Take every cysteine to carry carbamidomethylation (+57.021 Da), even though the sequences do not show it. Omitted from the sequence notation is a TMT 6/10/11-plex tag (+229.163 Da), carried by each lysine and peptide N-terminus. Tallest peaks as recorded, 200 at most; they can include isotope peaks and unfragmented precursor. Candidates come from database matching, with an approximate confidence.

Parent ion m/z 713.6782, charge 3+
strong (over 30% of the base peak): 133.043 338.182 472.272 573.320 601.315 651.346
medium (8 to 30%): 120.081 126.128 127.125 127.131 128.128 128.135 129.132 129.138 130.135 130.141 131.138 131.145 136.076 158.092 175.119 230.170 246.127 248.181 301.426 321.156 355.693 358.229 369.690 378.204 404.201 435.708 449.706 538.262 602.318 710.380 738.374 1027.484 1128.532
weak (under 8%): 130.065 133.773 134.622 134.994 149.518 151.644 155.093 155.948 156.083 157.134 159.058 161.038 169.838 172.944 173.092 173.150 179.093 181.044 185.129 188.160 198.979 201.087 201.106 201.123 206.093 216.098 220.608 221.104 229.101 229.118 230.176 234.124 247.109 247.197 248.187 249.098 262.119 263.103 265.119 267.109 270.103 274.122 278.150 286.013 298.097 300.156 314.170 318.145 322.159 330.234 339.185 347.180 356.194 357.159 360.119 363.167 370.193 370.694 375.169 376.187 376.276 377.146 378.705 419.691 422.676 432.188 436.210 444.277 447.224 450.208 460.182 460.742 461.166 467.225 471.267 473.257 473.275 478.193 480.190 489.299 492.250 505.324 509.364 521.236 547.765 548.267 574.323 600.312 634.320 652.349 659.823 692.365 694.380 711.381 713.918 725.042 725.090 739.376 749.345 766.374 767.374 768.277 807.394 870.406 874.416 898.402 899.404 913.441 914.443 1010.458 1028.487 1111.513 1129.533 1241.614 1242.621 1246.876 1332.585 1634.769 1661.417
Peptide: QNEHCLTNFDLAEYR [secure]
Theoretical neutral mass: 2138.0054 Da
Matched intensity: 79%
Bonds covered: 14 of 14
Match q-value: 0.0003
Source protein: Unconventional myosin-Va (Myo5a, Q99104)
Observed mass: 2138.013 Da
Residues the ladder does not order: none
Interpreted peaks: 120.081 is imm F, 126.128 is tag reporter, 127.125 is tag reporter, 127.131 is tag reporter, 128.128 is tag reporter, 128.135 is tag reporter, 129.132 is tag reporter, 129.138 is tag reporter, 130.135 is tag reporter, 130.141 is tag reporter, 131.138 is tag reporter, 131.145 is tag reporter, 133.043 is imm C(cam), 136.076 is imm Y, 157.134 is LA-CO internal, 158.092 is y1-NH3, 173.092 is AE-CO internal, 175.119 is y1, 185.129 is LA internal, 201.087 is AE internal, 201.123 is DL-CO internal, 216.098 is TN internal, 229.118 is DL internal, 230.170 is cleaved tag, 234.124 is NF-CO internal, 246.127 is CL-CO internal, 249.098 is EH-H2O internal, 262.119 is NF internal, 263.103 is FD internal, 267.109 is EH internal, 270.103 is HC-CO internal, 274.122 is CL internal, 298.097 is HC internal, 300.156 is DLA internal, 314.170 is LAE internal, 321.156 is y2-NH3, 322.159 is y2-NH3 M+1, 330.234 is a1, 338.182 is y2, 339.185 is y2 M+1, 357.159 is CLT-H2O internal, 358.229 is b1, 363.167 is TNF internal, 369.690 is b4²⁺, 370.193 is b4²⁺ M+1, 370.694 is b4²⁺ M+2, 375.169 is CLT internal, 376.187 is FDL internal, 377.146 is NFD internal, 444.277 is a2, 447.224 is FDLA internal, 449.706 is b5²⁺, 450.208 is b5²⁺ M+1, 467.225 is y3, 472.272 is b2, 473.275 is b2 M+1, 478.193 is TNFD internal, 521.236 is y4-NH3, 538.262 is y4, 547.765 is b7-H2O²⁺, 548.267 is b7-H2O²⁺ M+1, 573.320 is a3, 574.323 is a3 M+1, 601.315 is b3, 602.318 is b3 M+1, 634.320 is y5-NH3, 651.346 is y5, 652.349 is y5 M+1, 710.380 is a4, 711.381 is a4 M+1, 738.374 is b4, 739.376 is b4 M+1, 749.345 is y6-NH3, 766.374 is y6, 767.374 is y6 M+1, 870.406 is a5, 898.402 is b5, 899.404 is b5 M+1, 913.441 is y7, 914.443 is y7 M+1, 1010.458 is y8-NH3, 1027.484 is y8, 1028.487 is y8 M+1, 1111.513 is y9-NH3, 1128.532 is y9, 1129.533 is y9 M+1, 1241.614 is y10, 1242.621 is y10 M+1

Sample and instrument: Organism(s): Mus musculus. Experimental condition: run type: fraction series; material: hippocampus; time: 12 months of age; extract: RIPA-insoluble fraction (8 M urea, 2% SDS); tmt mix: wild type and N40K transgenic; fraction: 32. Protease for the digest: trypsin. Recorded with HCD fragmentation (instrument: Q Exactive HF).